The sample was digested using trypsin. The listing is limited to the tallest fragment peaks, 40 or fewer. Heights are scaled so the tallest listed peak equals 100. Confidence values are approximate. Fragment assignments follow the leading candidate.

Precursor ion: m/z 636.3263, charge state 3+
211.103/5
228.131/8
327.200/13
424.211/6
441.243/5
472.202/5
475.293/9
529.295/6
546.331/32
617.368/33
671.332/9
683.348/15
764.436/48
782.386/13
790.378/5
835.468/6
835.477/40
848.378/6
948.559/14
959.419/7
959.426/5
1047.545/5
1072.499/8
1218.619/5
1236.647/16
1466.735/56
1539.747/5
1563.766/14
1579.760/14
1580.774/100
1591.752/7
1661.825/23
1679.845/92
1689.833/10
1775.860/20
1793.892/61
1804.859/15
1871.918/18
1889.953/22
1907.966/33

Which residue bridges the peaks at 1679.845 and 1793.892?
The difference is 114.047, which corresponds to asparagine (N), residue mass 114.043.

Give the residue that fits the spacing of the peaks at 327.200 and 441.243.
They sit 114.043 apart, and that matches asparagine (N) (residue mass 114.043).

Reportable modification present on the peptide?
Yes, carbamidomethylation on C7.

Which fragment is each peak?
  475.293 y_4
  546.331 y_5 +A
  617.368 y_6 +A
  764.436 y_7 +F
  835.477 y_8 +A
  948.559 y_9 +L
  1236.647 y_11 +C[+57.0215]Q
  683.348 y_12^2+ +E
  1466.735 y_13 +T
  1580.774 y_14 +N
  1679.845 y_15 +V
  1793.892 y_16 +N
  228.131 b_2 +IN
  327.200 b_3 +V
  441.243 b_4 +N
  671.332 b_6 +TE
  959.426 b_8 +C[+57.0215]Q
  1072.499 b_9 +L
  1218.619 y_11-H2O
  1563.766 y_14-NH3
  782.386 y_14-NH3^2+
  1661.825 y_15-H2O
  1775.860 y_16-H2O
  211.103 b_2-NH3
  424.211 b_4-NH3

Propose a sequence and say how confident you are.
INVNTEC[+57.0215]QLAFAAATRK - 99%

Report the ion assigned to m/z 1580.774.
The ion observed at m/z 1580.774 is y_14. It represents the last 14 residues (NTECQLAFAAATRK), charge 1+.

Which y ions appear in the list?
y4, y5, y6, y7, y8, y9, y11, y12, y13, y14, y15 and y16.

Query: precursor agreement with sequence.
Calculated m/z 636.3316 implies an error of -8.4 ppm.